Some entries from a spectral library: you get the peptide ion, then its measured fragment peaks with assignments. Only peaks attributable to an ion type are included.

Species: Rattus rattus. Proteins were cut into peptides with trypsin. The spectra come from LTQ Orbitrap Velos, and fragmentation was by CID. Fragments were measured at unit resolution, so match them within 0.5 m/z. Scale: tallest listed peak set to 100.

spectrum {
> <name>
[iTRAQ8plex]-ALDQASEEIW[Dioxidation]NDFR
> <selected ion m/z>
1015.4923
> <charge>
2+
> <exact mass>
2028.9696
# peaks
304.24 6 <y2-H2O> | 305.24 11 <y2-NH3> | 322.20 99 <y2> | 348.33 27 <a1> | 376.26 100 <b1> | 377.31 22 <b1 isotope> | 489.40 7 <b2> | 604.37 16 <b3> |
605.41 3 <b3 isotope> | 704.46 3 <a4> | 732.55 7 <b4> | 769.40 5 <y5> | 786.48 2 <b5-NH3> | 803.57 9 <b5> | 804.51 3 <b5 isotope> | 882.61 8 <y6> |
883.55 2 <y6 isotope> | 890.67 2 <b6> | 1131.79 2 <b8-NH3> | 1140.51 6 <y8> | 1141.48 2 <y8 isotope> | 1148.70 9 <b8> | 1149.71 2 <b8 isotope> | 1227.57 12 <y9> |
1228.65 5 <y9 isotope> | 1261.55 8 <b9> | 1298.63 3 <y10> | 1408.74 6 <y11-H2O> | 1409.81 8 <y11-NH3> | 1410.69 9 <y11-NH3 isotope> | 1426.84 15 <y11> | 1427.74 7 <y11 isotope> |
1479.71 4 <b10> | 1524.72 4 <y12-NH3> | 1541.77 12 <y12> | 1542.85 5 <y12 isotope> | 1654.87 14 <y13> | 1655.90 10 <y13 isotope> | 1708.97 10 <b12> | 1709.92 9 <b12 isotope>
}
Confidence: probable